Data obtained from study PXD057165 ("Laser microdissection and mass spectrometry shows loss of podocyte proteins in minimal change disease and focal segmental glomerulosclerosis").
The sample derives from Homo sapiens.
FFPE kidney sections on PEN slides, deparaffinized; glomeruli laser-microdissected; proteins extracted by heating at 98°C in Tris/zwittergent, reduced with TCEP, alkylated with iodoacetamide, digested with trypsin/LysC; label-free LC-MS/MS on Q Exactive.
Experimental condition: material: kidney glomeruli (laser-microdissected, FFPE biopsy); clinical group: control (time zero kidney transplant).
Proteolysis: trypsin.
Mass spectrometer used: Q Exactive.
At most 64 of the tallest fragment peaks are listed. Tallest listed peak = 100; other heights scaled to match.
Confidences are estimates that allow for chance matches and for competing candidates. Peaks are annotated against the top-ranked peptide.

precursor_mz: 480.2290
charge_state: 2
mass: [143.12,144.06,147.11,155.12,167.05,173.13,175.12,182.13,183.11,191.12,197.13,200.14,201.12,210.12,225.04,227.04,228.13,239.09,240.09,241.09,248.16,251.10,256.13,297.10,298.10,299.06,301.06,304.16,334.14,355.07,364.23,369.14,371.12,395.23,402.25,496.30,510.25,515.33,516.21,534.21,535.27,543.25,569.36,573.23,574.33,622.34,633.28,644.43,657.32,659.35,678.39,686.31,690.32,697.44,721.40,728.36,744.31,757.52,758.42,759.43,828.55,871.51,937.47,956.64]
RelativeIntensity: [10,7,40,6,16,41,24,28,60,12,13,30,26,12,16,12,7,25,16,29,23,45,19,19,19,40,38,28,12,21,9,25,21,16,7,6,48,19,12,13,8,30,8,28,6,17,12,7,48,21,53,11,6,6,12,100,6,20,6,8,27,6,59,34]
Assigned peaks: y1 (147.11), y2 (298.10), y3 (369.14), y4 (516.21), y5 (573.23), y6 (686.31), b3-H2O (256.13)
Ranked matches: {"SSVLGFAC(triox)K": 0.40}
Observed mass: 958.443 Da